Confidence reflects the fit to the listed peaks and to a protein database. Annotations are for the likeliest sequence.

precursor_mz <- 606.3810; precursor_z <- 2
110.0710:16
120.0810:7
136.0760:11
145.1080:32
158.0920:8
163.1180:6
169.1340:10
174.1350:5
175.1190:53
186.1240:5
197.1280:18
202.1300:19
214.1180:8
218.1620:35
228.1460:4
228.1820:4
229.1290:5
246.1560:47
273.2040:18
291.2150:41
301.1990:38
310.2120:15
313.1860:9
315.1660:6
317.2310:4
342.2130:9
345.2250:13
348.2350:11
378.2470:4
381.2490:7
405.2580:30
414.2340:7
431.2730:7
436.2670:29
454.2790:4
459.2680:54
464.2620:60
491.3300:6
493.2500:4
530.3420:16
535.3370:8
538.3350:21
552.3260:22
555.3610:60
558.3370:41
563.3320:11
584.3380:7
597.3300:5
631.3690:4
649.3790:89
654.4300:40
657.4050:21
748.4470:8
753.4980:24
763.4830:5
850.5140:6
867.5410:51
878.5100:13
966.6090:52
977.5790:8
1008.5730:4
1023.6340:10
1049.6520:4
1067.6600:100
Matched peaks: 175.1190 y1 +R, 555.3610 y5, 654.4300 y6 +V, 753.4980 y7 +V, 867.5410 y8 +N, 246.1560 b1 +(itraq4)-T, 345.2250 b2 +V, 459.2680 b3 +N, 558.3370 b4 +V, 657.4050 b5 +V, 966.6090 b8 +PVI, 158.0920 y1-17, 228.1460 y2-18, 229.1290 y2-17, 342.2130 y3-17, 538.3350 y5-17, 850.5140 y8-17, 218.1620 a1, 317.2310 a2, 431.2730 a3, 530.3420 a4, 169.1340 int VP-28, 186.1240 int VN-28, 197.1280 int VP, 214.1180 int VN, 310.2120 int PVI, 313.1860 int VNV, 381.2490 int PVIA, 145.1080 intact tag
Peptide matches: {"(itraq4)-TVNVVPVIAR": 0.99}
Modifications: an iTRAQ 4-plex tag on the N-terminus | Molecular formula: C52[13C]3H98N15[15N]O14 | Calculated mass: 1210.7519 Da | Mass error: -3.7 ppm | Explained intensity: 52% | From protein: Septin-9 (Septin12, A0A2R8VJU7) | Residues: 184-193 | Precursor neutral mass: 1210.747 Da

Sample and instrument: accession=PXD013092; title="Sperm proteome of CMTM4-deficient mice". The sample analysed here came from Mus musculus. Sample conditions: material: sperm; itraq mix: Cmtm4 knockout and wild type. Digest: trypsin. The spectra were recorded on Q Exactive.